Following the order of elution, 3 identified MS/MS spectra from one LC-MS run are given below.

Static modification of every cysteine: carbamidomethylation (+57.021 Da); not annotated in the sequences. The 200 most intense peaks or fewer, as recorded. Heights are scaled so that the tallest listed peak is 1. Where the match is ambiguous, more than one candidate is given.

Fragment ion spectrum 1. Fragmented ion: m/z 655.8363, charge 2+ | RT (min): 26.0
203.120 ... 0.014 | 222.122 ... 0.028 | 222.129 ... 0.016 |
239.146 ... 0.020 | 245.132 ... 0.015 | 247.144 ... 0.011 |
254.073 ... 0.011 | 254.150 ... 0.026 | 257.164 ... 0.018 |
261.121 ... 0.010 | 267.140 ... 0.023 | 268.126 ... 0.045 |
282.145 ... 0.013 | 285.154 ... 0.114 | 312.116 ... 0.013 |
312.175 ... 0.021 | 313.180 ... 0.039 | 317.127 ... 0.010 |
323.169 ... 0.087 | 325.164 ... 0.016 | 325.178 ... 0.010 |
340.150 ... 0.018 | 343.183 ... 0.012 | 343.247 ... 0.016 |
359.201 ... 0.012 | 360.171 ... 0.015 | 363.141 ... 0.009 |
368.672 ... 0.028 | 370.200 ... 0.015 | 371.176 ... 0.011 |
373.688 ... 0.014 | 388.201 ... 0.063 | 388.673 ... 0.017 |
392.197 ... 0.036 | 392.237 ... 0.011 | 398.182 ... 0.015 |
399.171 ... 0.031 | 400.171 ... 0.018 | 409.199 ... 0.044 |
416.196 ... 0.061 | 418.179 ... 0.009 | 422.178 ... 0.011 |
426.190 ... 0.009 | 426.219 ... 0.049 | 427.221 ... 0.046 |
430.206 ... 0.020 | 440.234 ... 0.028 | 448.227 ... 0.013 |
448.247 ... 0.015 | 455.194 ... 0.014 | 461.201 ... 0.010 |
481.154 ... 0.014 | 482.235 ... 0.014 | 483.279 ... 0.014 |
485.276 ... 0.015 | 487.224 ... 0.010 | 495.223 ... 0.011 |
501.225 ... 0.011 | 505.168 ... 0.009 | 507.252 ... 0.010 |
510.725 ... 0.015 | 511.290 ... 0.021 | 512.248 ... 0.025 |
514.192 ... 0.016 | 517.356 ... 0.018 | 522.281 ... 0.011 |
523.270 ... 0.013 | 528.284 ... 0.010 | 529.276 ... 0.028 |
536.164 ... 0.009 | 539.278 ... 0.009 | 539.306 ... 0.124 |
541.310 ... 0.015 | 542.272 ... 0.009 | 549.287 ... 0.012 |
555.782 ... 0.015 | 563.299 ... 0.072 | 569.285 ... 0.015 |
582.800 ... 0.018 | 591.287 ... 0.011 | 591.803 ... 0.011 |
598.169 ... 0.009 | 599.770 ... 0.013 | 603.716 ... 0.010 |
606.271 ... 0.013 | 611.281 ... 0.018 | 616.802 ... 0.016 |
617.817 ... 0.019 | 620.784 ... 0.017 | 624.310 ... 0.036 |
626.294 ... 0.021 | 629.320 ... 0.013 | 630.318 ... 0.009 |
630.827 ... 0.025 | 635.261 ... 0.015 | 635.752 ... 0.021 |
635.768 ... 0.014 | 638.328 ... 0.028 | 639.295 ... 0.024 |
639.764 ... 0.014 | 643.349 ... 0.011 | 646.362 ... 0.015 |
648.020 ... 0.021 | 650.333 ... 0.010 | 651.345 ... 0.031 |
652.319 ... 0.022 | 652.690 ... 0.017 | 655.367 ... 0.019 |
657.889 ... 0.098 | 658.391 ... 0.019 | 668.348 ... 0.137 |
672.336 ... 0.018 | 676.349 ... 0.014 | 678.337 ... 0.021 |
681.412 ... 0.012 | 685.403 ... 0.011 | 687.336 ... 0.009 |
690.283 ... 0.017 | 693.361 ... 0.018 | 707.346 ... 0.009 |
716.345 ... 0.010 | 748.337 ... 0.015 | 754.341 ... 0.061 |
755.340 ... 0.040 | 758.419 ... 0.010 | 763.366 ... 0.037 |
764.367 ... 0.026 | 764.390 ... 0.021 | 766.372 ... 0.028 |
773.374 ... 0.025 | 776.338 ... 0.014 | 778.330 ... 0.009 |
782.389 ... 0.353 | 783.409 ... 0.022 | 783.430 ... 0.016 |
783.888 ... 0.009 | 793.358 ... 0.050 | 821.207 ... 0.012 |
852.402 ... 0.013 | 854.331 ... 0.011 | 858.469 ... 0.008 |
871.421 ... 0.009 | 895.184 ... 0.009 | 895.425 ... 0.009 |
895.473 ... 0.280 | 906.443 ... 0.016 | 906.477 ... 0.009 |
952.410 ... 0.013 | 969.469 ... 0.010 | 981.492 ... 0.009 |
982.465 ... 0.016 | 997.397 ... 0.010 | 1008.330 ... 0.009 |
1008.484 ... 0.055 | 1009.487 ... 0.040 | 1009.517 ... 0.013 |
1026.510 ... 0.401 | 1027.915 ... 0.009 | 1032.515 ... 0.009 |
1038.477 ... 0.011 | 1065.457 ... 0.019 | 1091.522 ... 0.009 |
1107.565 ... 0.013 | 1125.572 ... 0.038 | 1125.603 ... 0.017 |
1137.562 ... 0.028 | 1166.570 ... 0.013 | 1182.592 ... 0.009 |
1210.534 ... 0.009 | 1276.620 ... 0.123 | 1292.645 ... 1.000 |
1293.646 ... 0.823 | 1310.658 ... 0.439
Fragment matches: 312.175 -> y2 +HR, 426.219 -> y3 +N, 539.306 -> y4 +L, 668.348 -> y5 +E, 782.389 -> y6 +N, 895.473 -> y7 +I, 448.247 -> y7(2+), 1026.510 -> y8 +M, 1125.572 -> y9 +V, 563.299 -> y9(2+), 1182.592 -> y10 +G, 591.803 -> y10(2+), 285.154 -> b3 +QGV, 416.196 -> b4 +M, 529.276 -> b5 +I, 409.199 -> y3-NH3, 522.281 -> y4-NH3, 650.333 -> y5-H2O, 764.390 -> y6-H2O, 1008.484 -> y8-H2O, 1107.565 -> y9-H2O, 582.800 -> y10-H2O(2+), 267.140 -> b3-H2O, 268.126 -> b3-NH3, 398.182 -> b4-H2O, 399.171 -> b4-NH3, 512.248 -> b5-NH3, 626.294 -> b6-NH3, 754.341 -> b7-H2O, 981.492 -> b9-H2O, 982.465 -> b9-NH3, 257.164 -> a3, 388.201 -> a4, 1310.658 -> parent, 400.171 -> b4-NH3 iso1, 755.340 -> b7-H2O iso1, 1009.487 -> y8-H2O iso1
Assignment: QGVMINELNHR (prob. 99%)
Elemental formula: C54H91N19O17S
Cleavages seen: 9 of 10
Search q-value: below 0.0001
Organism: Caulobacter vibrioides
Observed mass: 1309.658 Da
Residues whose order the peaks leave open: H10-R11

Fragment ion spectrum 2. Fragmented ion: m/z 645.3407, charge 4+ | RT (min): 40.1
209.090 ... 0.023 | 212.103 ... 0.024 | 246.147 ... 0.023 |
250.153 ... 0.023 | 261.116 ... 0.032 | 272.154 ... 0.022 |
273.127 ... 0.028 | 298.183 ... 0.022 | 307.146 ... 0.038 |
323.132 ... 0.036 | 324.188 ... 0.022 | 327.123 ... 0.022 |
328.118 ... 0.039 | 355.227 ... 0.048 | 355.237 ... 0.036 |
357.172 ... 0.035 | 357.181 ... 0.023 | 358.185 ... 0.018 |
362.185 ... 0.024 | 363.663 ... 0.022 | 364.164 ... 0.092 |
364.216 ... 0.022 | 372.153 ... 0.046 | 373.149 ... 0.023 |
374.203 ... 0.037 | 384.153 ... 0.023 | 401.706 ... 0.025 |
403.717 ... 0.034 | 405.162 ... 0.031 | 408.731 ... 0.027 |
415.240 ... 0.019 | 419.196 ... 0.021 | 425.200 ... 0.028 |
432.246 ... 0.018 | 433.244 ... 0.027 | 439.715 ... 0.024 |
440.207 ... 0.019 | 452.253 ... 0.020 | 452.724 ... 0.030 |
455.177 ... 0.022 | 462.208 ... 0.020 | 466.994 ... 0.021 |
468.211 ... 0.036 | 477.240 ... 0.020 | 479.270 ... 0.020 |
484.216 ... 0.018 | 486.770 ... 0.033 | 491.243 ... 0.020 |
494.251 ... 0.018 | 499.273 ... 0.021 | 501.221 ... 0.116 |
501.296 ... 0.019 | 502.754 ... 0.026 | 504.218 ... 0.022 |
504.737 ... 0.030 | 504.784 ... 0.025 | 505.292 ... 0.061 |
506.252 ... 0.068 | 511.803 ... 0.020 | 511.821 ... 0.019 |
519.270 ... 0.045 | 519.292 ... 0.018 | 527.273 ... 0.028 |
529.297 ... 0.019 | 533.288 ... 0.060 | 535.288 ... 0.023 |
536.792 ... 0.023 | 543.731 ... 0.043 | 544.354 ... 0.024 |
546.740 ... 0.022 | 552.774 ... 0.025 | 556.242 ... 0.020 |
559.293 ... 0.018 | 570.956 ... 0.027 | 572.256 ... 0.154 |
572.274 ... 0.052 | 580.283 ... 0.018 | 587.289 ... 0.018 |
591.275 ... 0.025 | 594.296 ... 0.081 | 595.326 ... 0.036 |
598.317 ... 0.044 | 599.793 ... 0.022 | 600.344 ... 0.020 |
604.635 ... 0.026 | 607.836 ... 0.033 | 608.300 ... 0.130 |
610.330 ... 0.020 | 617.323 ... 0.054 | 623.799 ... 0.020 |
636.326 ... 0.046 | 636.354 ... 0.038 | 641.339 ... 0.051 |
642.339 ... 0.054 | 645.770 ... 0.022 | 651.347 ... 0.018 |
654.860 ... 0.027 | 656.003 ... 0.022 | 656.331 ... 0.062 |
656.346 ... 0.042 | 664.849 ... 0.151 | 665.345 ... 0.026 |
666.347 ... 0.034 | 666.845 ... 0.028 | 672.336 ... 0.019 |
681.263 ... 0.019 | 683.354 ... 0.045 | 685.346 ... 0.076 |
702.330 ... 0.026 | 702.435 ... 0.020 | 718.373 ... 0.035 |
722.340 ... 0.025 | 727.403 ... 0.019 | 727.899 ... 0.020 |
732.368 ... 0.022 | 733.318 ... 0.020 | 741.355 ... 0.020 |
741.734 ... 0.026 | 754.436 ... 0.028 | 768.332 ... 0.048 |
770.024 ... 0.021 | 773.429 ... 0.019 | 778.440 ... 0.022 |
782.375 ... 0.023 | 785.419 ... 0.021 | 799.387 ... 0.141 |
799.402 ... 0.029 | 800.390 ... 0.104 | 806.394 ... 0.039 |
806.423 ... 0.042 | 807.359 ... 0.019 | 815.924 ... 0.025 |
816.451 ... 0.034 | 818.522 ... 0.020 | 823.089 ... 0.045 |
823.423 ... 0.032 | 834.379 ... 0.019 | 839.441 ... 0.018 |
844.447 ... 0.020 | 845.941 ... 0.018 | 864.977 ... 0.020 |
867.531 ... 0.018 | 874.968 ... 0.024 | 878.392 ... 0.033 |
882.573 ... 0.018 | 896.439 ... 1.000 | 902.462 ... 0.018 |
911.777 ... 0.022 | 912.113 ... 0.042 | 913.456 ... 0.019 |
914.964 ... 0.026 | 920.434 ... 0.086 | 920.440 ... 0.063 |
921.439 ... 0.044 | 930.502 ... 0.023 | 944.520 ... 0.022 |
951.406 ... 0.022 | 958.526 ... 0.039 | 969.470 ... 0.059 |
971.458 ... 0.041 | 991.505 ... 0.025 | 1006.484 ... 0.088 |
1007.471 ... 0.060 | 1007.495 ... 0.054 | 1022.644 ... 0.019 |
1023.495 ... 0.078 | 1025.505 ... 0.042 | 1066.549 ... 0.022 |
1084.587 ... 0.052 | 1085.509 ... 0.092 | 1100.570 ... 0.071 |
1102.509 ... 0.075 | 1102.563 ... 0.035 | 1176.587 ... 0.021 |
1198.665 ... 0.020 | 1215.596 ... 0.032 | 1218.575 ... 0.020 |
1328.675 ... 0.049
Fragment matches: 307.146 -> y2 +CK, 364.164 -> y3 +G, 501.221 -> y4 +H, 572.256 -> y5 +A, 685.346 -> y6 +L, 799.387 -> y7 +N, 896.439 -> y8 +P, 357.181 -> b3 +IDQ, 598.317 -> b5 +QI, 506.252 -> b8(2+) +RPC, 1215.596 -> b10 +FG, 608.300 -> b10(2+), 1328.675 -> b11 +L, 664.849 -> b11(2+), 782.375 -> y7-NH3, 440.207 -> y8-NH3(2+), 1007.471 -> y9-NH3, 617.323 -> y11-NH3(2+), 468.211 -> b4-NH3, 599.793 -> b10-NH3(2+), 656.331 -> b11-NH3(2+), 212.103 -> int PN, 372.153 -> int DQQ, 405.162 -> int PCF, 527.273 -> int IRPC, 665.345 -> b11(2+) iso1, 800.390 -> y7 iso1
Assignment: IDQQIRPCFGLLLQPNLAHGCK (prob. 99%)
Elemental formula: C113H184N34O31S2
Cleavages seen: 12 of 21
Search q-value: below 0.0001
Organism: Caulobacter vibrioides
Observed mass: 2577.334 Da
Residues whose order the peaks leave open: I1-Q3, Q4-I5, R6-C8, F9-G10, L12-Q14, C21-K22

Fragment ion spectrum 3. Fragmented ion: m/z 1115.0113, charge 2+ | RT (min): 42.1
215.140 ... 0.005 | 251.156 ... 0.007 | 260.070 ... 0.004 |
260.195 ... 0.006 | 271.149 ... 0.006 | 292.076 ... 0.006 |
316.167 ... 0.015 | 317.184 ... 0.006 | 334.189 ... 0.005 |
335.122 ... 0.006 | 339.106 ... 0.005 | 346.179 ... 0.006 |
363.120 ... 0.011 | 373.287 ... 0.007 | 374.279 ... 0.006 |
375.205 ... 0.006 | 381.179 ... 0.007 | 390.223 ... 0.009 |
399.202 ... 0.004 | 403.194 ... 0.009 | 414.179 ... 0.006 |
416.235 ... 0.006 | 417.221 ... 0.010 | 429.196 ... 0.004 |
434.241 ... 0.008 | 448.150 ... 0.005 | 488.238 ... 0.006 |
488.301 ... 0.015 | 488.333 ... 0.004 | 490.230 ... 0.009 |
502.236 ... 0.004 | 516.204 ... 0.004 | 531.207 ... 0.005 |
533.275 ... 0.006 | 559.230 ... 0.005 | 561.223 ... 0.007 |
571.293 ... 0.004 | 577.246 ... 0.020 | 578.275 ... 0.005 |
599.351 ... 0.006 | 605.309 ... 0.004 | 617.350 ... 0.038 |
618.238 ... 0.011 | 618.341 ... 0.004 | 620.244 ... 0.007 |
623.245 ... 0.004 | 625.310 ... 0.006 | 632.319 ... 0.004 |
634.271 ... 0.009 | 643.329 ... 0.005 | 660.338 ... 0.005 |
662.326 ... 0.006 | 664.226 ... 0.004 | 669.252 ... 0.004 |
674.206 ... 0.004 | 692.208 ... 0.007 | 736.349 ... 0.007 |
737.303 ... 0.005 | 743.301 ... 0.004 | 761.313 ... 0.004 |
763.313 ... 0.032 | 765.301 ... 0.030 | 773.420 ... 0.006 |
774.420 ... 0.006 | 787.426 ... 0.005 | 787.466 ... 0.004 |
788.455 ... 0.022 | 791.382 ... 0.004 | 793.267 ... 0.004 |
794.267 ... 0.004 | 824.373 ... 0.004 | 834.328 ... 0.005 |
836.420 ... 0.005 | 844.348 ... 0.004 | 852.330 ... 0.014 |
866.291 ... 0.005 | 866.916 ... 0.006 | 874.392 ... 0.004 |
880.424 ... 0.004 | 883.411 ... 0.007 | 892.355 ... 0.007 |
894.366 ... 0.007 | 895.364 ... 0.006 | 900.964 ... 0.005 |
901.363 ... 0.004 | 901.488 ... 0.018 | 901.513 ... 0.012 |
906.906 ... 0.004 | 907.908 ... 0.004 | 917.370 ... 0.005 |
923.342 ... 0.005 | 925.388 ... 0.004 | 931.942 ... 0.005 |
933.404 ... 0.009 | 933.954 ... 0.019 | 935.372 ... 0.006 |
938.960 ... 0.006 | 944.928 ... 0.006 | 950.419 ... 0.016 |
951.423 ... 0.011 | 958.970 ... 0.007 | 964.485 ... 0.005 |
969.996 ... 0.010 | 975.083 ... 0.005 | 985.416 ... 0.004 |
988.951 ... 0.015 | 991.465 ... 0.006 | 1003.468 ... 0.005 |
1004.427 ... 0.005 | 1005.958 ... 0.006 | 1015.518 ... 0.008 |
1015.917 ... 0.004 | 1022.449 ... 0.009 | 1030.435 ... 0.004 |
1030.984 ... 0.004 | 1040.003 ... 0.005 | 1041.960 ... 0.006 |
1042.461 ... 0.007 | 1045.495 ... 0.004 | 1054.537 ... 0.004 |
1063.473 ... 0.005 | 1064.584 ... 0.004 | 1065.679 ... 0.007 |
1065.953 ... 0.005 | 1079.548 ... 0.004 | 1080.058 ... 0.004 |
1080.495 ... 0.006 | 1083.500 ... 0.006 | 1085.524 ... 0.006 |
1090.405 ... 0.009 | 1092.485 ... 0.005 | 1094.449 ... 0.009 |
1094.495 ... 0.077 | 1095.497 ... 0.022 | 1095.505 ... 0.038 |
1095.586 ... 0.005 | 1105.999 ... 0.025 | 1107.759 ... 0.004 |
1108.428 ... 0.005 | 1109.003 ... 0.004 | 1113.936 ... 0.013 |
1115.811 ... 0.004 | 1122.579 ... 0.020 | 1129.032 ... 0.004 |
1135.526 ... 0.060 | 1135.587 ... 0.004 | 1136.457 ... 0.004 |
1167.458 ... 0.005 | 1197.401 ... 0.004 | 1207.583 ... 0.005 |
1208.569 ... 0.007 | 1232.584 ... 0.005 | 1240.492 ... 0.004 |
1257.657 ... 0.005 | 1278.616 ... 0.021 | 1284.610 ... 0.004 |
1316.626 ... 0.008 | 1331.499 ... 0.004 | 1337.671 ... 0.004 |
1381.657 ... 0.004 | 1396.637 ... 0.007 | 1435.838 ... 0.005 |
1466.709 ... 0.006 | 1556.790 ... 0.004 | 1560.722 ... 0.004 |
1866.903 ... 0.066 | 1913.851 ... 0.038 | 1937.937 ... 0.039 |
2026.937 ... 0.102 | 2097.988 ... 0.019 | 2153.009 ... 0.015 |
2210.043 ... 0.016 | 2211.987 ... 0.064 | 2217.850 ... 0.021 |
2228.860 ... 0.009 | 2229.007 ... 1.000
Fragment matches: 260.195 -> y2 +LK, 373.287 -> y3 +L, 488.301 -> y4 +D, 617.350 -> y5 +E, 787.466 -> y7 +GI, 901.488 -> y8 +N, 1337.671 -> y12, 1466.709 -> y13 +E, 906.906 -> y16(2+) +CGE, 1913.851 -> y17 +T, 2026.937 -> y18 +L, 2097.988 -> y19 +A, 316.167 -> b3 +MAL, 417.221 -> b4 +T, 577.246 -> b5 +C, 634.271 -> b6 +G, 763.313 -> b7 +E, 892.355 -> b8 +E, 1108.428 -> b10 +SE, 599.351 -> y5-H2O, 660.338 -> y12-H2O(2+), 399.202 -> b4-H2O, 559.230 -> b5-H2O, 1090.405 -> b10-H2O, 1105.999 -> parent-H2O(2+), 2229.007 -> parent
Assignment: MALTCGEESEGYNGIEDLLK (prob. 90%)
Elemental formula: C93H149N23O36S2
Cleavages seen: 15 of 19
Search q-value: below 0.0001
Organism: Caulobacter vibrioides
Observed mass: 2228.008 Da
Residues whose order the peaks leave open: S9-E10, G11-Y12, G14-I15, L19-K20
Another precursor seems to contribute: CMAPTGFSVAIPDGYEMQVR/2 at m/z 1115.01, with 292.076 -> b2, 618.238 -> b6, 662.326 -> y5, 765.301 -> b7, 1022.449 -> b10, 1094.495 -> y9, 1135.526 -> b11, 1207.583 -> y10, 1232.584 -> b12, 1278.616 -> y11, 1866.903 -> y17, 1937.937 -> y18

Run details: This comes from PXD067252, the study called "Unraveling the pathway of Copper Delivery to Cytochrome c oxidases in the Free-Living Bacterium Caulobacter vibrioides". Derived from Caulobacter vibrioides NA1000. Conditions of this sample: strain: NA1000; material: whole cells. For digestion, trypsin was used. Instrument = timsTOF Pro.